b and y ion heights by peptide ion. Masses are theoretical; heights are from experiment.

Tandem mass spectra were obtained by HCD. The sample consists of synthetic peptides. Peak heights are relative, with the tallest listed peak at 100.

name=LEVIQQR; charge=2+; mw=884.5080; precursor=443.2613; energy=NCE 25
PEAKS
{175.1190, 4} [y1], {243.1339, 72} [b2], {272.6637, 2} [y4(2+)], {303.1775, 6} [y2], {322.1979, 9} [y5(2+)], {342.2024, 17} [b3], {386.7192, 2} [y6(2+)], {431.2361, 28} [y3],
{455.2864, 1} [b4], {544.3202, 43} [y4], {643.3886, 100} [y5], {772.4312, 21} [y6]

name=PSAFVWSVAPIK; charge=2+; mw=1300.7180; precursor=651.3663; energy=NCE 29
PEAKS
{147.1128, 65} [y1], {185.0921, 59} [b2], {256.1292, 59} [b3], {260.1969, 17} [y2], {357.2496, 68} [y3], {403.1976, 68} [b4], {428.2867, 29} [y4], {502.2660, 49} [b5],
{527.3552, 11} [y5], {614.3872, 42} [y6], {688.3453, 11} [b6], {800.4665, 100} [y7], {899.5349, 58} [y8], {945.4828, 11} [b9], {1046.6033, 30} [y9], {1117.6405, 34} [y10],
{1204.6725, 36} [y11]

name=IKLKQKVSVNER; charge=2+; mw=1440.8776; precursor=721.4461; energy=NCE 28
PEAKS
{175.1190, 15} [y1], {242.1863, 46} [b2], {355.2704, 23} [b3], {483.3653, 11} [b4], {517.2729, 5} [y4], {544.3146, 35} [y9(2+)], {600.8566, 100} [y10(2+)], {604.3049, 41} [y5],
{611.4239, 13} [b5], {664.9041, 58} [y11(2+)], {703.3734, 48} [y6], {739.5189, 20} [b6], {831.4683, 45} [y7], {838.5873, 12} [b7], {959.5269, 69} [y8], {1024.6877, 5} [b9],
{1087.6218, 35} [y9], {1200.7059, 24} [y10], {1267.7732, 9} [b11]

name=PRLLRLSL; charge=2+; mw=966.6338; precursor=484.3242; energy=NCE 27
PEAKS
{132.1019, 100} [y1], {219.1339, 40} [y2], {254.1611, 48} [b2], {318.7188, 56} [b5(2+)], {375.2609, 17} [b6(2+)], {418.7769, 67} [b7(2+)], {435.7978, 25} [y7(2+)], {601.4032, 17} [y5],
{714.4872, 78} [y6]

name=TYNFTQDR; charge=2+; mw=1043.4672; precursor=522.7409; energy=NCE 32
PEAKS
{175.1190, 11} [y1], {265.1183, 17} [b2], {290.1459, 3} [y2], {333.6639, 1} [y5(2+)], {379.1612, 5} [b3], {390.6854, 1} [y6(2+)], {418.2045, 7} [y3], {472.2170, 1} [y7(2+)],
{519.2521, 25} [y4], {526.2296, 1} [b4], {666.3206, 31} [y5], {780.3635, 100} [y6], {943.4268, 5} [y7]

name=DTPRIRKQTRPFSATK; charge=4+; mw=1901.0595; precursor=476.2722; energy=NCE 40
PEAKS
{147.1128, 100} [y1], {217.0819, 87} [b2], {248.1605, 17} [y2], {314.1347, 3} [b3], {319.1976, 4} [y3], {325.6790, 2} [y6(2+)], {370.2141, 7} [b6(2+)], {406.2296, 10} [y4],
{418.2459, 11} [b10(3+)], {434.2616, 4} [b7(2+)], {450.5969, 4} [b11(3+)], {498.2909, 4} [b8(2+)], {499.6197, 24} [b12(3+)], {528.6304, 40} [b13(3+)], {552.3094, 26} [b14(3+)], {562.6689, 11} [y14(3+)],
{585.9919, 34} [b15(3+)], {650.3508, 7} [y6], {739.4210, 25} [b6], {748.9258, 15} [b12(2+)]

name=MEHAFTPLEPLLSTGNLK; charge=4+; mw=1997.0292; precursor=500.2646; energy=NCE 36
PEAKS
{147.1128, 65} [y1], {260.1969, 35} [y2], {398.1493, 62} [b3], {407.6812, 56} [b7(2+)], {431.2613, 40} [y4], {469.1864, 58} [b4], {532.3090, 19} [y5], {616.2548, 55} [b5],
{619.3409, 49} [y6], {717.3025, 100} [b6], {732.4250, 44} [y7], {927.4393, 22} [b8], {1056.4819, 31} [b9]

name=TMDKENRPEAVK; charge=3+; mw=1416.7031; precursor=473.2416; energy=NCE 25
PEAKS
{147.1128, 12} [y1], {233.0954, 10} [b2], {246.1812, 2} [y2], {317.2183, 2} [y3], {348.1224, 4} [b3], {407.2325, 18} [y7(2+)], {438.2056, 3} [b7(2+)], {471.7538, 7} [y8(2+)],
{476.2173, 2} [b4], {535.8013, 17} [y9(2+)], {543.3137, 2} [y5], {551.2533, 5} [b9(2+)], {586.7719, 16} [b10(2+)], {593.3148, 100} [y10(2+)], {605.2599, 5} [b5], {636.3061, 30} [b11(2+)],
{658.8350, 18} [y11(2+)]

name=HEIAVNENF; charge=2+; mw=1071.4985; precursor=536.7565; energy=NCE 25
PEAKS
{166.0863, 46} [y1], {267.1088, 11} [b2], {275.6528, 5} [b5(2+)], {280.1292, 29} [y2], {332.6743, 8} [b6(2+)], {380.1928, 14} [b3], {397.1956, 28} [b7(2+)], {409.1718, 4} [y3],
{451.2299, 57} [b4], {454.2170, 4} [b8(2+)], {523.2147, 5} [y4], {550.2984, 100} [b5], {664.3413, 77} [b6], {793.3839, 71} [b7], {907.4268, 43} [b8]

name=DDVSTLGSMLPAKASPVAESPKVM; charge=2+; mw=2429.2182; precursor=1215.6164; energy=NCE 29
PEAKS
{330.1296, 8} [b3], {377.2217, 7} [y3], {417.1616, 8} [b4], {474.2745, 59} [y4], {561.3065, 26} [y5], {631.2933, 9} [b6], {688.3148, 8} [b7], {690.3491, 12} [y6],
{761.3862, 14} [y7], {775.3469, 19} [b8], {900.4733, 26} [y18(2+)], {906.3873, 12} [b9], {957.0154, 8} [y19(2+)], {957.5074, 40} [y9], {1007.5392, 8} [y20(2+)], {1019.4714, 17} [b10],
{1044.5394, 17} [y10], {1051.0552, 14} [y21(2+)], {1091.5566, 7} [b22(2+)], {1100.5895, 39} [y22(2+)], {1115.5765, 21} [y11], {1141.0908, 100} [b23(2+)], {1158.1029, 30} [y23(2+)], {1411.7614, 56} [y14]

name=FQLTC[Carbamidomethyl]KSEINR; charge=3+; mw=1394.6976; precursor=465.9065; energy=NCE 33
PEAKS
{175.1190, 31} [y1], {266.1479, 1} [y4(2+)], {276.1343, 39} [b2], {289.1619, 9} [y2], {309.6639, 1} [y5(2+)], {373.7114, 12} [y6(2+)], {389.2183, 3} [b3], {402.2459, 26} [y3],
{453.7267, 46} [y7(2+)], {490.2660, 1} [b4], {504.2506, 51} [y8(2+)], {531.2885, 22} [y4], {554.2788, 1} [b9(2+)], {560.7926, 43} [y9(2+)], {611.3002, 1} [b10(2+)], {618.3206, 100} [y5],
{624.8219, 7} [y10(2+)], {746.4155, 38} [y6], {778.3916, 2} [b6], {906.4462, 26} [y7], {1007.4938, 10} [y8]

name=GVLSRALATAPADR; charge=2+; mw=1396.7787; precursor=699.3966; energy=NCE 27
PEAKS
{157.0972, 2} [b2], {175.1190, 100} [y1], {270.1812, 4} [b3], {290.1459, 3} [y2], {458.2358, 15} [y4], {513.3143, 10} [b5], {521.2936, 3} [y10(2+)], {529.2729, 8} [y5],
{630.3206, 12} [y6], {697.4355, 5} [b7], {701.3577, 13} [y7], {814.4418, 8} [y8], {869.5203, 5} [b9], {885.4789, 10} [y9], {940.5574, 23} [b10], {1108.6473, 5} [b12],
{1223.6743, 59} [b13]